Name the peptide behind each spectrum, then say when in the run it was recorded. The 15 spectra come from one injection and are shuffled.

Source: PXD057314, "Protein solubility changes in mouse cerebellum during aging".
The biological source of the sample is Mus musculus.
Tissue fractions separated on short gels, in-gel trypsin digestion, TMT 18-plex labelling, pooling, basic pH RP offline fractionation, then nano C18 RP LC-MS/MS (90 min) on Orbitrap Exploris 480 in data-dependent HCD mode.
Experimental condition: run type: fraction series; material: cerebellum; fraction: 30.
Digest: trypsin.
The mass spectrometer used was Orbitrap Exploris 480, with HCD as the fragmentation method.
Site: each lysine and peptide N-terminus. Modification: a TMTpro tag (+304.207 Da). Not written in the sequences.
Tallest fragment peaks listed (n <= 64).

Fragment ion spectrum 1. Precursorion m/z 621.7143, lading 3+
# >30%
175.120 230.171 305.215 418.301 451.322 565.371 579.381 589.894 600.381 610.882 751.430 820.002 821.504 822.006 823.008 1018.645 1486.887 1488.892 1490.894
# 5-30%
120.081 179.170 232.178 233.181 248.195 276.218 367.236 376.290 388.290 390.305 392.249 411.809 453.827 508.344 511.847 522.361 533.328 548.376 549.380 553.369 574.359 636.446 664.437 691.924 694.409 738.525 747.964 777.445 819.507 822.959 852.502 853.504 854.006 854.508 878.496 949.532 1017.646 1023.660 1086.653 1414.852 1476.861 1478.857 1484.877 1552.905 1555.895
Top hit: LKATM[Oxidation]DAGK
Confidence in the match: confident, 99%
Alternative assignments: none
Assignments:
y1 451.32
y2 508.34
y3 579.38
y4 694.41
b1 418.30
b4(2+) 511.85
y5-CH4SO 777.45
y6-CH4SO 878.50
y7-CH4SO 949.53
a1 390.31
precursor-CH4SO(3+) 600.38
tag ion 305.22
RT (min): 73.7

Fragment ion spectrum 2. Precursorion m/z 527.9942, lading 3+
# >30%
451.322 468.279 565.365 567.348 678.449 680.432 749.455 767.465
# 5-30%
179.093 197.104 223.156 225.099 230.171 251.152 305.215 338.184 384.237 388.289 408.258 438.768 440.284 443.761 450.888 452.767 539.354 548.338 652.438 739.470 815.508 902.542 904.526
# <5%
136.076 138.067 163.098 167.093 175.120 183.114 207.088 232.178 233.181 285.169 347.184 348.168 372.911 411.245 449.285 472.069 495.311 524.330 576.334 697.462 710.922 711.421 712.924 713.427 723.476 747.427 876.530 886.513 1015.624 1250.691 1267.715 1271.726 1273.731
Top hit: YVISHLNK
Confidence in the match: confident, 99%
Alternative assignments: none
Assignments:
y1 451.32
y2 565.37
y3 678.45
y4 815.51
y4(2+) 408.26
y5 902.54
y6 1015.62
b1 468.28
b2 567.35
b3 680.43
b4 767.47
b5 904.53
b5(2+) 452.77
y2-NH3 548.34
b4-H2O 749.46
b5-H2O 886.51
b5-H2O(2+) 443.76
a1 440.28
a2 539.35
a3 652.44
a4 739.47
a5 876.53
SH-CO internal 197.10
SH-H2O internal 207.09
HL-CO internal 223.16
SH internal 225.10
HL internal 251.15
ISH internal 338.18
immonium Y 136.08
tag ion 305.22
RT (min): 74.1

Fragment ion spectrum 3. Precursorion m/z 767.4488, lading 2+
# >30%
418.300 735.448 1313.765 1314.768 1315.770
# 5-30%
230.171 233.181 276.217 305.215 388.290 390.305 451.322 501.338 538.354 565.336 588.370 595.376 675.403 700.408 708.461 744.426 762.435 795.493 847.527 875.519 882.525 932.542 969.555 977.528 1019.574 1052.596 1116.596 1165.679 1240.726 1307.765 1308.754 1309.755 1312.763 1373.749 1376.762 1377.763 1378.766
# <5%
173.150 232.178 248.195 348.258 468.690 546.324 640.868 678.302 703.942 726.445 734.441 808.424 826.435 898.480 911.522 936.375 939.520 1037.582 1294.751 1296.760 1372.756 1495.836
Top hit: LM[Oxidation]SSSLGSK
Confidence in the match: confident, 99%
Alternative assignments: none
Assignments:
y1 451.32
y2 538.35
y3 595.38
y4 708.46
y5 795.49
y6 882.53
y7 969.56
y8 1116.60
b1 418.30
b2 565.34
b5 826.44
b6 939.52
y8-CH4SO 1052.60
b2-CH4SO 501.34
b3-CH4SO 588.37
b4-CH4SO 675.40
b5-CH4SO 762.44
b5-H2O 808.42
b6-CH4SO 875.52
b7-CH4SO 932.54
b8-CH4SO 1019.57
a1 390.31
a6 911.52
precursor-CH4SO(2+) 735.45
tag ion 305.22
RT (min): 86.5

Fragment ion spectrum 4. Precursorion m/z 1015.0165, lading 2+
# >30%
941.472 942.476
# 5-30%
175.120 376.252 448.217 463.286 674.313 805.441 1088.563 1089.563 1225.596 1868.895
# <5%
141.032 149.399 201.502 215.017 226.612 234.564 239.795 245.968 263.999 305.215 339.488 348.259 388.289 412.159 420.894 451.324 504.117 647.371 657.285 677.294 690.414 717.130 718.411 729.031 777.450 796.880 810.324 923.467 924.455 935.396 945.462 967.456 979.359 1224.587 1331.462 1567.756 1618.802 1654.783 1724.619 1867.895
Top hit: ASPSASPADPGLPEGSER
Confidence in the match: confident, 99%
Alternative assignments: none
Assignments:
y1 175.12
y4 448.22
y6 674.31
y9 941.47
y12 1224.59
b1 376.25
b2 463.29
b4 647.37
b5 718.41
b6 805.44
b9 1088.56
y6-NH3 657.29
y9-H2O 923.47
a1 348.26
a5 690.41
a6 777.45
tag ion 305.22
b9 isotope 1089.56
RT (min): 58.7

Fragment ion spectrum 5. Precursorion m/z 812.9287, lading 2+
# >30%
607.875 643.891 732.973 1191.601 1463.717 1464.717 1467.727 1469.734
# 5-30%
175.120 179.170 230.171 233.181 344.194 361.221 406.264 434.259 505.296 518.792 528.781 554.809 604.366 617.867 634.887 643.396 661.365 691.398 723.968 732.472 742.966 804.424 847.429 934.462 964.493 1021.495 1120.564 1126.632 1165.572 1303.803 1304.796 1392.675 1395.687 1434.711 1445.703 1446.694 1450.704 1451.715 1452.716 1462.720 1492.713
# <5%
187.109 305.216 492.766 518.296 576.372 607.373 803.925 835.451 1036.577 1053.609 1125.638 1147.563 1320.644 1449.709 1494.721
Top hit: EAVSSGEGGSVSVR
Confidence in the match: confident, 99%
Alternative assignments: none
Assignments:
y1 175.12
y3 361.22
y7 661.37
y9 847.43
y10 934.46
y12 1120.56
y13 1191.60
b1 434.26
b2 505.30
b3 604.37
b4 691.40
b6 835.45
b7 964.49
b10 1165.57
y3-NH3 344.19
b10-H2O 1147.56
a1 406.26
a3 576.37
precursor-H2O(2+) 803.93
precursor-NH3(2+) 804.42
tag ion 305.22
RT (min): 40.8

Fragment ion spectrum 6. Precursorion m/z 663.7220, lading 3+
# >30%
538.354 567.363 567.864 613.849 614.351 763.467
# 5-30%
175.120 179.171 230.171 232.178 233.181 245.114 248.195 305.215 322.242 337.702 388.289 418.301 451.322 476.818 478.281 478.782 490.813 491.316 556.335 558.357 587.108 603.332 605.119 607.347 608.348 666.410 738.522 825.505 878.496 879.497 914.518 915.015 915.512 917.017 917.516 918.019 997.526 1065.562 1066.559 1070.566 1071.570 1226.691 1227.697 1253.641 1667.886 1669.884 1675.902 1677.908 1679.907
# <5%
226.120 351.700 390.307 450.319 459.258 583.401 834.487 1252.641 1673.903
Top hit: KGWMDPQSK
Confidence in the match: confident, 99%
Alternative assignments: none
Assignments:
y1 451.32
y2 538.35
y3 666.41
y4 763.47
y5 878.50
y8 1252.64
b3(2+) 490.81
b4(2+) 556.34
b5 1226.69
b5(2+) 613.85
tag ion 305.22
b5(2+) isotope 614.35
b5 isotope 1227.70
y8 isotope 1253.64
RT (min): 75.8

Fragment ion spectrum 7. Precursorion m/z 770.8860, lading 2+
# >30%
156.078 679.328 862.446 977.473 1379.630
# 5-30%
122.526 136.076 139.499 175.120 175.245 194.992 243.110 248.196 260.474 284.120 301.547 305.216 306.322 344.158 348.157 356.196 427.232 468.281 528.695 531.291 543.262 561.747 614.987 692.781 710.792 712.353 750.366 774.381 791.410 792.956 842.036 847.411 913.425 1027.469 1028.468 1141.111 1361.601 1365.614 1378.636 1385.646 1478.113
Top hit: GSDDAPYSPTAR
Confidence in the match: confident, 99%
Alternative assignments: none
Assignments:
y1 175.12
y5 531.29
y7 791.41
y8 862.45
y9 977.47
b4 679.33
b5 750.37
b6 847.41
y4-NH3 427.23
y7-NH3 774.38
PYS internal 348.16
immonium Y 136.08
tag ion 305.22
RT (min): 36.7

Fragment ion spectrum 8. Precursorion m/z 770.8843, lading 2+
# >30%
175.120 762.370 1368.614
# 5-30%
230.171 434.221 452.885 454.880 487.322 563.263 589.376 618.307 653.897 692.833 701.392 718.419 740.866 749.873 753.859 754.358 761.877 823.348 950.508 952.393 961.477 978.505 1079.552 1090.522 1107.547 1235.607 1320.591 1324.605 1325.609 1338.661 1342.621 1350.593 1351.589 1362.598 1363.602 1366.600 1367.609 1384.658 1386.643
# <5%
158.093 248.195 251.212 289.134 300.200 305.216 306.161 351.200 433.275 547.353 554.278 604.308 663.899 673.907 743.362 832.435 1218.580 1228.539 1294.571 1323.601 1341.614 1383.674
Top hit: QREMEEQMR
Confidence in the match: confident, 99%
Alternative assignments: none
Assignments:
y1 175.12
y2 306.16
y3 434.22
y4 563.26
y6 823.35
y7 952.39
b1 433.28
b2 589.38
b3 718.42
b5 978.51
b6 1107.55
b6(2+) 554.28
b7 1235.61
b7(2+) 618.31
y1-NH3 158.09
y2-NH3 289.13
b3-NH3 701.39
b4-NH3 832.44
b5-NH3 961.48
b6-NH3 1090.52
b7-NH3 1218.58
a5 950.51
a6 1079.55
precursor-H2O(2+) 761.88
precursor-NH3(2+) 762.37
tag ion 305.22
RT (min): 23.5

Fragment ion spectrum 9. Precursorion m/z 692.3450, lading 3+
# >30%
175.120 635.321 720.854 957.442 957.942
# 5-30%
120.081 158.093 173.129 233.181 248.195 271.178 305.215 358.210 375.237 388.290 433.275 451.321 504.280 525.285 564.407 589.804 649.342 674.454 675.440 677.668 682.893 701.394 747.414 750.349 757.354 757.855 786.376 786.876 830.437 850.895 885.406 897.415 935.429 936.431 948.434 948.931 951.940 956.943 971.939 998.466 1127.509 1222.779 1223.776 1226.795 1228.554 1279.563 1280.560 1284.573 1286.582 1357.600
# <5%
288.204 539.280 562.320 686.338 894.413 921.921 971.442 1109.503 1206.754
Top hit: QERETETFDMESLR
Confidence in the match: confident, 99%
Alternative assignments: none
Assignments:
y1 175.12
y2 288.20
y3 375.24
y4 504.28
y5 635.32
y6 750.35
y7 897.42
y8 998.47
y9 1127.51
y10 1228.55
y11 1357.60
y12(2+) 757.35
b1 433.28
b2 562.32
b6(2+) 539.28
b7(2+) 589.80
b9(2+) 720.85
b10(2+) 786.38
b11(2+) 850.90
b12(2+) 894.41
y1-NH3 158.09
y2-NH3 271.18
y3-NH3 358.21
y9-H2O 1109.50
b3-NH3 701.39
b4-NH3 830.44
b12-H2O(2+) 885.41
precursor-H2O(3+) 686.34
immonium F 120.08
tag ion 305.22
y12(2+) isotope 757.86
b10(2+) isotope 786.88
RT (min): 71.1

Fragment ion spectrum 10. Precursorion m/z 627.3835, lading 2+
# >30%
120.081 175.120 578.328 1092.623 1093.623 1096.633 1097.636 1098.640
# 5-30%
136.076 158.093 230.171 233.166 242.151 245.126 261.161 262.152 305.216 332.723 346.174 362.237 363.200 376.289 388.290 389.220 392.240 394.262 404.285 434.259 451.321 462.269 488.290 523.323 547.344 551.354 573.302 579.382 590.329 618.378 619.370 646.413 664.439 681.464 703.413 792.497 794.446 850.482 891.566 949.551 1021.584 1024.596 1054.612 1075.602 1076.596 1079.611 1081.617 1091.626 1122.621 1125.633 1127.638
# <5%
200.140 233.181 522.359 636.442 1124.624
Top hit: VFLQVTSR
Confidence in the match: confident, 99%
Alternative assignments: none
Assignments:
y1 175.12
y2 262.15
y3 363.20
y4 462.27
y5 590.33
y6 703.41
y7 850.48
b1 404.29
b2 551.35
b3 664.44
b4 792.50
b5 891.57
y1-NH3 158.09
y2-NH3 245.13
y3-NH3 346.17
y5-NH3 573.30
a1 376.29
a3 636.44
precursor-H2O(2+) 618.38
FLQ internal 389.22
FLQV internal 488.29
immonium F 120.08
tag ion 305.22
RT (min): 89.3

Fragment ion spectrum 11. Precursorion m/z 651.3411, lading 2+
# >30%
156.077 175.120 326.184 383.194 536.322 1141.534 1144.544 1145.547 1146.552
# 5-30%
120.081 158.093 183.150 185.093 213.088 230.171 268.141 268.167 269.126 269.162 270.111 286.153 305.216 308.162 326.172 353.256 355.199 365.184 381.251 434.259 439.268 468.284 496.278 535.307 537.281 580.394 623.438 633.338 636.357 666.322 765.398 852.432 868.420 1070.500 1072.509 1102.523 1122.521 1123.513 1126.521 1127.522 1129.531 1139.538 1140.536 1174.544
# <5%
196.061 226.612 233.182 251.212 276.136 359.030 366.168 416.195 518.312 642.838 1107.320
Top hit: ETTESFQR
Confidence in the match: confident, 99%
Alternative assignments: none
Assignments:
y1 175.12
y4 537.28
y5 666.32
y7 868.42
b1 434.26
b2 535.31
b3 636.36
b4 765.40
b5 852.43
y1-NH3 158.09
y2-NH3 286.15
immonium F 120.08
tag ion 305.22
RT (min): 29.5

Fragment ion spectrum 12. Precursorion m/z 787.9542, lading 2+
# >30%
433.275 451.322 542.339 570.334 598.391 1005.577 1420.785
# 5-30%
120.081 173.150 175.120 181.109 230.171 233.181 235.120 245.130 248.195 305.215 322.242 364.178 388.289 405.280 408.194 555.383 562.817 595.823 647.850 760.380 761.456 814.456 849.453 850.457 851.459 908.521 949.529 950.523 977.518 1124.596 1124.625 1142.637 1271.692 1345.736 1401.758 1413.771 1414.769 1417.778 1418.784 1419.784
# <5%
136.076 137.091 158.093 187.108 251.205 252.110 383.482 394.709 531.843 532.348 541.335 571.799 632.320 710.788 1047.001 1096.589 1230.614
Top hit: QHPFYFK
Confidence in the match: confident, 99%
Alternative assignments: none
Assignments:
y1 451.32
y2 598.39
y3 761.46
y4 908.52
y5 1005.58
y6 1142.64
b1 433.28
b2 570.33
b4 814.46
b5 977.52
b6 1124.60
a1 405.28
a2 542.34
a5 949.53
a6 1096.59
HP internal 235.12
PF internal 245.13
PFY internal 408.19
immonium F 120.08
immonium Y 136.08
tag ion 305.22
RT (min): 75.9

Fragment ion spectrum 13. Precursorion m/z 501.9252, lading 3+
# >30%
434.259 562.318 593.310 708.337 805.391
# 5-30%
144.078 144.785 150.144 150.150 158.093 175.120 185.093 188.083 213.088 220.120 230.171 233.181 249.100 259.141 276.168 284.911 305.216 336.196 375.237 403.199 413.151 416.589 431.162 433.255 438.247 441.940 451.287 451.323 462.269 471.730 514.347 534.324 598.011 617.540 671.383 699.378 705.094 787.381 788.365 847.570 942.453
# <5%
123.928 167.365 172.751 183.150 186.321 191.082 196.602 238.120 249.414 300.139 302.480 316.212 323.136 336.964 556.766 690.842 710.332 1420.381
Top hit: EQHPDMSVTR
Confidence in the match: confident, 99%
Alternative assignments: none
Assignments:
y1 175.12
y2 276.17
y3 375.24
y4 462.27
y5 593.31
y6 708.34
y7 805.39
y7(2+) 403.20
y8 942.45
y8(2+) 471.73
b1 434.26
b2 562.32
b3 699.38
y1-NH3 158.09
y2-NH3 259.14
y7-H2O 787.38
y7-NH3 788.37
a2 534.32
a3 671.38
PD-CO internal 185.09
PD internal 213.09
PDMS internal 431.16
tag ion 305.22
RT (min): 21.7

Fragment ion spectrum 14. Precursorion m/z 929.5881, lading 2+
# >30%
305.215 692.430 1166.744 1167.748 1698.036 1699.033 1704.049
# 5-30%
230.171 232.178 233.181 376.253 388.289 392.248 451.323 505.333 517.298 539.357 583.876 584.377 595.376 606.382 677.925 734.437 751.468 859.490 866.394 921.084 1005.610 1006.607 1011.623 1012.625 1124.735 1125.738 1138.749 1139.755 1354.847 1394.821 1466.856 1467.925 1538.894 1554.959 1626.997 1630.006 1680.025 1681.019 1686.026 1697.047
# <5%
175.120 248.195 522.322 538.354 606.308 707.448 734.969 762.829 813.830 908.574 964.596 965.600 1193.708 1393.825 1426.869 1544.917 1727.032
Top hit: SLTQKPGSK
Confidence in the match: confident, 99%
Alternative assignments: none
Assignments:
y1 451.32
y2 538.35
y3 595.38
y4 692.43
y5 1124.74
b1 392.25
b2 505.33
b3 606.38
b4 734.44
b5 1166.74
b5(2+) 583.88
a5 1138.75
tag ion 305.22
b5(2+) isotope 584.38
y5 isotope 1125.74
a5 isotope 1139.76
RT (min): 53.1

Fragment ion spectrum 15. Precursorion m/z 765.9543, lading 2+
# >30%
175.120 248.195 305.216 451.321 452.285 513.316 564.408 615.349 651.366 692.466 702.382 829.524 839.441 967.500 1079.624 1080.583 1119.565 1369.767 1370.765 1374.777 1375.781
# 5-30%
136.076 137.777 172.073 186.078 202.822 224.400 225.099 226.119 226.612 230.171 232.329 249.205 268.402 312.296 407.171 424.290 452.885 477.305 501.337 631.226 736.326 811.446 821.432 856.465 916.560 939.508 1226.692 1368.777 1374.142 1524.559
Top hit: FYSHQLK
Confidence in the match: confident, 99%
Alternative assignments: none
Assignments:
y1 451.32
y2 564.41
y3 692.47
y4 829.52
y5 916.56
y6 1079.62
b1 452.29
b2 615.35
b3 702.38
b4 839.44
b5 967.50
b6 1080.58
b4-H2O 821.43
a1 424.29
a4 811.45
a5 939.51
immonium Y 136.08
tag ion 305.22
RT (min): 61.3